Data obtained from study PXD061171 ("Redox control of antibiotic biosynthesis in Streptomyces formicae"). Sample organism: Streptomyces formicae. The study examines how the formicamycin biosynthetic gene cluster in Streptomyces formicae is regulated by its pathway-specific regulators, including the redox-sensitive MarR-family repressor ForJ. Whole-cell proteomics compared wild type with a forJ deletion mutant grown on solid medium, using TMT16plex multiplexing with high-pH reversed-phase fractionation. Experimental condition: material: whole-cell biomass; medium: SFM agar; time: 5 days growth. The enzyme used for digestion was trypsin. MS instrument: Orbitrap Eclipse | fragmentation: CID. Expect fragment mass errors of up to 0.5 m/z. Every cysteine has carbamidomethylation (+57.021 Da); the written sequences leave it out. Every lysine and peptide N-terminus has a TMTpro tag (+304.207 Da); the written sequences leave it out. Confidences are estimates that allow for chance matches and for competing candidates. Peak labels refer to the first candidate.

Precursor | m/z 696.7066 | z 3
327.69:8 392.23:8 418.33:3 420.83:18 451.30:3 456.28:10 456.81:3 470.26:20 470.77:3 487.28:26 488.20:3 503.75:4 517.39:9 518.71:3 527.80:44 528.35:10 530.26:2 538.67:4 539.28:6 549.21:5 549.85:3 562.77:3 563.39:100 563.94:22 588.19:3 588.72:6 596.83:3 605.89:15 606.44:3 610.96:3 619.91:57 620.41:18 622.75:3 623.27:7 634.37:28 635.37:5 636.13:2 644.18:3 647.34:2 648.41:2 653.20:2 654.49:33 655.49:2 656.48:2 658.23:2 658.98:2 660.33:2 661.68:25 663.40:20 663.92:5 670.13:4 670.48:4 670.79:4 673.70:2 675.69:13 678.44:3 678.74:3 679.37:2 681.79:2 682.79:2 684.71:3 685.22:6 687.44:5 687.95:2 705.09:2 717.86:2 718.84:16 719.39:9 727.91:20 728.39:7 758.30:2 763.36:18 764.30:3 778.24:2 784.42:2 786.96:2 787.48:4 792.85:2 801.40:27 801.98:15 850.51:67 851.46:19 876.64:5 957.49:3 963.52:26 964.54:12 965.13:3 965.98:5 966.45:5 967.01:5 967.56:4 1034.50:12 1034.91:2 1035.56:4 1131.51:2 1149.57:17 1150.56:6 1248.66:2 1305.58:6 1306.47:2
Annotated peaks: 487.28 = y4; 634.37 = y5; 763.36 = y6; 850.51 = y7; 963.52 = y8; 1034.50 = y9; 1149.57 = y10; 1248.66 = y11; 1305.58 = y12; 717.86 = y13++; 418.33 = b1; 517.39 = b2; 654.49 = b3; 327.69 = b3++; 392.23 = b4++; 420.83 = b5++; 527.80 = b7++; 563.39 = b8++; 619.91 = b9++; 663.40 = b10++; 727.91 = b11++; 801.40 = b12++; 957.49 = b15++; 718.84 = b11-H2O++; 470.26 = y4-NH3 or b6++; 488.20 = y4 isotope; 635.37 = y5 isotope; 655.49 = b3 isotope; 764.30 = y6 isotope; 851.46 = y7 isotope; 964.54 = y8 isotope; 1150.56 = y10 isotope; 1306.47 = y12 isotope
Putative peptide: LVHEGVDAISEFPTNR
Reliability: 99%
Modified residues: only the fixed ones | Error: +0.4 ppm | Share of listed intensity explained: 66% | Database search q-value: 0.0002 | Protein match: Malonyl CoA-acyl carrier protein transacylase (KY5_7336, A0A291QLK1) | Order not fixed by the main ion series: P13-N15